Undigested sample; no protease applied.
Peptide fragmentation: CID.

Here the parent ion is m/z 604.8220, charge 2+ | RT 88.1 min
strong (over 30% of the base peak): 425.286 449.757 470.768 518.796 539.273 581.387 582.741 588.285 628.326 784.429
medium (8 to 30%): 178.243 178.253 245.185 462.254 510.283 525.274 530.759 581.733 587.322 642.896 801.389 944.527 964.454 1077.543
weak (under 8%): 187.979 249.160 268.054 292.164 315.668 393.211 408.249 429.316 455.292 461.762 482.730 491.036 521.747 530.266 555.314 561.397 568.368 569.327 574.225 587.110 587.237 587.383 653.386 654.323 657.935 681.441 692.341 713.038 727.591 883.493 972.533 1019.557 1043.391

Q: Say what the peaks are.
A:
245.19: y2 +LI
408.25: y3 +Y
555.31: y4 +F
944.53: y7 +KNF
393.21: b3 +TYK
654.32: b5 +NF
801.39: b6 +F
964.45: b7 +Y
482.73: b7++
1077.54: b8 +L
539.27: b8++
530.27: b8-H2O++
530.76: b8-NH3++

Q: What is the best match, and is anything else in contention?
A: TYKNFFYLI
Probability: 99%
Other candidates: none

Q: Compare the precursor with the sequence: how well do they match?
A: Since the calculated m/z is 604.8211, the error works out to +1.4 ppm.

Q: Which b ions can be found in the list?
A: b3, b5, b6, b7 and b8.